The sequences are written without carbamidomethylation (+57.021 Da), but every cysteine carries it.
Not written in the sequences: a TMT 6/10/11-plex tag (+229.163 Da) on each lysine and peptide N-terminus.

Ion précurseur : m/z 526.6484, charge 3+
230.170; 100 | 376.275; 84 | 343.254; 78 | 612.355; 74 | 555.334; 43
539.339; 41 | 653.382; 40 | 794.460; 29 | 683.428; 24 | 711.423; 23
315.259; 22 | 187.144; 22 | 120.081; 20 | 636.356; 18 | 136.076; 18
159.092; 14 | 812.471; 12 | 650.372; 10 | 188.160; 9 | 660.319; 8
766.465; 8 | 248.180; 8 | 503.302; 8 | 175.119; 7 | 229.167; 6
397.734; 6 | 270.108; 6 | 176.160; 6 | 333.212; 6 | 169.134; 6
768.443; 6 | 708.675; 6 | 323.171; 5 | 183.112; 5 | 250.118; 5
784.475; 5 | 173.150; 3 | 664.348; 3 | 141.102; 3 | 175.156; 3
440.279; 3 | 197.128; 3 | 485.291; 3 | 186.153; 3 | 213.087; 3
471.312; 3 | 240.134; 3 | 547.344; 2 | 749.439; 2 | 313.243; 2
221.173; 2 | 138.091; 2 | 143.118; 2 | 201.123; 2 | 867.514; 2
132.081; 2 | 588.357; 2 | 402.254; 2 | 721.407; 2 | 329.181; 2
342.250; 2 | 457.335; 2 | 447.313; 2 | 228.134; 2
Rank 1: LPDGVTINYK (confident)
Modified residues: only the fixed ones
Formula: C67[13C]8H122N14[15N]2O20
Precursor error: +0.2 ppm
Share of listed intensity explained: 76%
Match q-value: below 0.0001
Protein match: Integrin beta-1 (Itgb1, P09055)
Position in protein: 389-398
Observed mass: 1576.923 Da
Stretches of unproven order: P2-D3
Assigned peaks: cleaved tag = 230.170, y(1) = 376.275, b(1) = 343.254, b(4) = 612.355, b(3) = 555.334, y(2) = 539.339, y(3) = 653.382, b(6)-H2O = 794.460, a(5) = 683.428, b(5) = 711.423, a(1) = 315.259, y(3)-NH3 = 636.356, imm(Y) = 136.076, b(6) = 812.471, y(4) = 766.465, y(7)-H2O++ = 503.302, internal-PDG = 270.108, internal-VT-H2O = 183.112, a(6) = 784.475, internal-PD = 213.087, y(4)-NH3 = 749.439, internal-VT = 201.123, y(5) = 867.514, internal-TIN = 329.181, internal-IN = 228.134

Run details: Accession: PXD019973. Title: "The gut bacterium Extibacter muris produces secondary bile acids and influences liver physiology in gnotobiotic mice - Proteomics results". Origin (species): Mus musculus. Sample details: material: liver. The protease here was trypsin. The mass spectrometer was Q Exactive HF.